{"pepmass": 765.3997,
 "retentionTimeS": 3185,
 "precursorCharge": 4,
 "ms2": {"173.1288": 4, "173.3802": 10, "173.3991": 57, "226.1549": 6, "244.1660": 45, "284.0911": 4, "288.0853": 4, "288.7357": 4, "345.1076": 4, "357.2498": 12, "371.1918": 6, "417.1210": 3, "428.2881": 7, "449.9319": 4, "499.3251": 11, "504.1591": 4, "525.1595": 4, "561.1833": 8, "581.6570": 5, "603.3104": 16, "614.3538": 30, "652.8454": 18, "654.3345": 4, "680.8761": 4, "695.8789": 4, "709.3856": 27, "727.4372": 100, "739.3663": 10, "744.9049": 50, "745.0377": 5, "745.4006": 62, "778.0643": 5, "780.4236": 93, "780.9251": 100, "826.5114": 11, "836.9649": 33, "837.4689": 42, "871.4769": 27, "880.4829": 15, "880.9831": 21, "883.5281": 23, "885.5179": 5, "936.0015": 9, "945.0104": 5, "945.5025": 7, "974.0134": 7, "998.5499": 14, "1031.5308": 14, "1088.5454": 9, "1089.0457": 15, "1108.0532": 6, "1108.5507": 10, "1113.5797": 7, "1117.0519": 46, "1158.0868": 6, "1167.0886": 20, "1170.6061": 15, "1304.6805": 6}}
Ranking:
  SLEGAAHLFAHAVLAALSEGDDGVLDAALPK (confidence 99%)
Elemental formula: C136H216N36O44; Error: -2.4 ppm; Matched intensity: 83%; Bonds covered: 18 of 30; Protein match: Phosphate acyltransferase (plsX, A0A0D8FVR4); Position in protein: 232-262; Taxon: Ferrimicrobium acidiphilum
Marked peaks: 173.1288 = a2, 226.1549 = y2-H2O, 244.1660 = y2, 288.0853 = internal-GDD, 345.1076 = internal-GDDG, 357.2498 = y3, 371.1918 = internal-LEGA, 428.2881 = y4, 499.3251 = y5, 603.3104 = b12^2+, 614.3538 = y6, 652.8454 = b13^2+, 709.3856 = b14^2+, 727.4372 = y7, 744.9049 = b15^2+, 745.0377 = b23^3+, 745.4006 = b15^2+ iso1, 778.0643 = b24^3+, 780.4236 = b16^2+, 780.9251 = b16^2+ iso1, 826.5114 = y8, 836.9649 = b17^2+, 837.4689 = b17^2+ iso1, 871.4769 = b18-H2O^2+, 880.4829 = b18^2+, 880.9831 = b18^2+ iso1, 883.5281 = y9, 936.0015 = b19-H2O^2+, 945.0104 = b19^2+, 998.5499 = y10, 1088.5454 = b22^2+, 1089.0457 = b22^2+ iso1, 1108.0532 = b23-H2O^2+, 1108.5507 = b23-H2O^2+ iso1, 1113.5797 = y11, 1117.0519 = b23^2+, 1170.6061 = y12, 1304.6805 = b13

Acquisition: The specimen is from Ferrimicrobium acidiphilum DSM 19497. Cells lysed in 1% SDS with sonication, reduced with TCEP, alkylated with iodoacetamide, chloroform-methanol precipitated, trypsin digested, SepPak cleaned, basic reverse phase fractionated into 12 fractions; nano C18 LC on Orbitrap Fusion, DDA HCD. Recorded for this sample: run type: fraction series; strain: DSM 19497; material: cells; fraction: basic reverse phase fraction 06. Digestion protease: trypsin. Setup: Orbitrap Fusion, HCD.